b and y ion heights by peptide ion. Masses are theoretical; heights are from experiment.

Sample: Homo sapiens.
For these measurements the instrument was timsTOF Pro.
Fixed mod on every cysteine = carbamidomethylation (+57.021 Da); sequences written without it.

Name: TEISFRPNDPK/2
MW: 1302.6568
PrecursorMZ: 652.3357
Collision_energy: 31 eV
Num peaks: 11
244.17 92 y2
344.18 46 b3
570.29 33 y5
726.39 56 y6
734.38 26 b6
831.44 41 b7
873.46 31 y7
945.48 14 b8
960.49 36 y8
1060.51 100 b9
1073.57 38 y9

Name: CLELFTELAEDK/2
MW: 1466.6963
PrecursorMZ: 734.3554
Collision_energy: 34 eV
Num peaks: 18
262.14 24 y2
274.12 39 b2
391.18 17 y3
403.16 85 b3
462.22 62 y4
516.25 59 b4
575.30 20 y5
663.32 14 b5
704.35 30 y6
764.36 16 b6
805.39 46 y7
893.41 9 b7
952.46 100 y8
1006.49 2 b8
1065.55 35 y9
1077.53 10 b9
1194.59 48 y10
1307.67 7 y11

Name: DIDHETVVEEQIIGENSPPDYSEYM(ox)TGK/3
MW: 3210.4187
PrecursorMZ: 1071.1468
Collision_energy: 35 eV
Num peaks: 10
305.18 52 y3
610.25 36 b5
648.29 53 b11²⁺
652.28 51 y11²⁺
752.82 100 y13²⁺
810.36 11 b7
817.34 56 y14²⁺
854.41 83 b15²⁺
909.43 41 b8
1206.50 52 y10

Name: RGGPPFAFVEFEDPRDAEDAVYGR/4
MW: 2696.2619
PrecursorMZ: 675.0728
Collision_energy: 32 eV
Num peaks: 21
342.18 36 b7²⁺
395.20 42 y3
415.72 27 b8²⁺
465.25 29 b9²⁺
494.27 24 y4
565.31 26 y5
612.33 13 b6
624.80 100 y11²⁺
680.34 25 y6
683.36 24 b7
725.34 22 b13²⁺
746.84 32 y13²⁺
820.37 15 y14²⁺
830.43 35 b8
880.42 5 y8
884.89 28 y15²⁺
929.50 15 b9
934.43 16 y16²⁺
1009.47 15 b18²⁺
1043.48 17 y18²⁺
1058.54 18 b10

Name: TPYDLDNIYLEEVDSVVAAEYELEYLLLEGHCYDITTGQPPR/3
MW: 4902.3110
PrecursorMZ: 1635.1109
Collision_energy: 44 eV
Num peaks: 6
554.30 30 y5
590.28 35 b5
756.40 23 y7
819.35 29 b7
869.48 46 y8
932.44 100 b8

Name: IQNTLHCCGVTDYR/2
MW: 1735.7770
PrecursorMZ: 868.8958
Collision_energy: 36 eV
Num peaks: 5
242.15 100 b2
338.18 57 y2
870.38 76 y7
1030.41 14 y8
1399.61 42 b12

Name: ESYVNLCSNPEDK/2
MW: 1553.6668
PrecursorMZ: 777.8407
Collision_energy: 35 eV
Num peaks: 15
380.15 71 b3
391.18 25 y3
479.21 72 b4
488.24 42 y4
593.26 39 b5
602.28 39 y5
689.31 100 y6
706.34 9 b6
849.34 21 y7
866.37 27 b7
962.42 29 y8
1067.45 4 b9
1076.47 69 y9
1175.54 33 y10
1338.60 23 y11

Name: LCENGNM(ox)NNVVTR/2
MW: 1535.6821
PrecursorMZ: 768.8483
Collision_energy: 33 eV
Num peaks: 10
274.12 100 b2
276.17 95 y2
375.24 79 y3
517.21 67 b4
588.35 43 y5
835.31 69 b7
963.47 51 y8
1020.49 43 y9
1063.39 23 b9
1162.46 22 b10

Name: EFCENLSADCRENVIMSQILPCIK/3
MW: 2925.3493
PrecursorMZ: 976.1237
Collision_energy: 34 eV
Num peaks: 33
260.20 48 y2
420.23 48 y3
436.26 69 y7²⁺
437.15 46 b3
479.77 55 y8²⁺
517.28 100 y4
545.29 88 y9²⁺
601.84 74 y10²⁺
630.36 91 y5
680.23 82 b5
743.45 19 y6
793.32 55 b6
813.32 53 b13²⁺
862.85 27 b14²⁺
871.51 51 y7
880.35 24 b7
919.40 38 b15²⁺
930.98 35 y15²⁺
951.39 41 b8
958.54 30 y8
984.92 31 b16²⁺
1024.01 28 y17²⁺
1028.43 68 b17²⁺
1067.53 41 y18²⁺
1089.58 47 y9
1092.46 35 b18²⁺
1124.07 44 y19²⁺
1149.00 31 b19²⁺
1181.09 46 y20²⁺
1202.66 51 y10
1205.55 57 b20²⁺
1301.73 25 y11
1325.63 37 y22²⁺

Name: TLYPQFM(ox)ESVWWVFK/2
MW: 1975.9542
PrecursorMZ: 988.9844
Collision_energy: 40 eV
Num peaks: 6
294.18 86 y2
378.20 47 b3
475.26 63 b4
579.33 63 y4
765.41 100 y5
951.51 24 y7

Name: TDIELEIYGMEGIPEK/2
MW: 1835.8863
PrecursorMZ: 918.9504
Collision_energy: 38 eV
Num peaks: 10
373.21 47 y3
543.31 100 y5
572.29 44 b5
701.34 42 b6
803.40 49 y7
814.42 42 b7
860.42 33 y8
1023.48 41 y9
1136.57 28 y10
1265.61 6 y11